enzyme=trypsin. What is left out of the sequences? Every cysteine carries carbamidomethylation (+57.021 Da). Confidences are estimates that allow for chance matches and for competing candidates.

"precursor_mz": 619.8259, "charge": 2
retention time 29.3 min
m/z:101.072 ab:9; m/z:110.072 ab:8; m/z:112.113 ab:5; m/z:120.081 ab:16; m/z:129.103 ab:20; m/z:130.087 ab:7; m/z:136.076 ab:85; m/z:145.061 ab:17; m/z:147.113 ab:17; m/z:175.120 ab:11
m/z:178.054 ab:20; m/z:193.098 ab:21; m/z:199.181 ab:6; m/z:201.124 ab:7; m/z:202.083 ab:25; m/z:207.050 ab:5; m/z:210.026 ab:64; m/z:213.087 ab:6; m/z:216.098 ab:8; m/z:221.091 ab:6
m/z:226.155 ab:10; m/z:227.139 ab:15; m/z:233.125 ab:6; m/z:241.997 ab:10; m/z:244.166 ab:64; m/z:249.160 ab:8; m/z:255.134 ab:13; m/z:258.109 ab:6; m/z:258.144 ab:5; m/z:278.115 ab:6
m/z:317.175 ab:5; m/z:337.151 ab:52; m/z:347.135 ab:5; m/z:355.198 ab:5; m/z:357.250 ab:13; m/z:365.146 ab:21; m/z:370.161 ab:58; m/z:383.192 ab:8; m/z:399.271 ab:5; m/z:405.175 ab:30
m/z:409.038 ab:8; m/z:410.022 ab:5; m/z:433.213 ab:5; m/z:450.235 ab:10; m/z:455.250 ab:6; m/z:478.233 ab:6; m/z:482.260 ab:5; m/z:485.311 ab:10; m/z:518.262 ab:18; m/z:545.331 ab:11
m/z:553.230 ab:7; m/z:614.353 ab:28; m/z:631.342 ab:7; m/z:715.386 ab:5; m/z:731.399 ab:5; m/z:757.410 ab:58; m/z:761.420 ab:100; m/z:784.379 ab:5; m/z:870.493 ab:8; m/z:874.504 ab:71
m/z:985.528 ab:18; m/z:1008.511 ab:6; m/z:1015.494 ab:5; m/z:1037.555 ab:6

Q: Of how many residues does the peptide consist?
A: Residues: 11.

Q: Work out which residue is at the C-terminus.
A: It is lysine (K).

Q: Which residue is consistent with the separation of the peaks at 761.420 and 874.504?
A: The separation is 113.084, consistent with leucine or isoleucine (L/I) at residue mass 113.084.

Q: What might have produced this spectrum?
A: SGGYLFEQLPK
Probability: 99%

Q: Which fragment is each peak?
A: [(101.072, "immonium Q"), (120.081, "immonium F"), (129.103, "y1-18"), (130.087, "y1-17"), (136.076, "immonium Y"), (145.061, "b2"), (147.113, "y1"), (193.098, "int GY-28"), (202.083, "b3"), (221.091, "int GY"), (226.155, "y2-18"), (227.139, "y2-17"), (244.166, "y2"), (258.109, "int EQ"), (278.115, "int GGY"), (337.151, "a4"), (347.135, "b4-18"), (357.250, "y3"), (365.146, "b4"), (405.175, "int FEQ"), (450.235, "a5"), (478.233, "b5"), (485.311, "y4"), (518.262, "int LFEQ"), (614.353, "y5"), (761.420, "y6"), (874.504, "y7")]

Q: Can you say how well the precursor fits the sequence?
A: Calculated m/z 619.8244 implies an error of +2.4 ppm.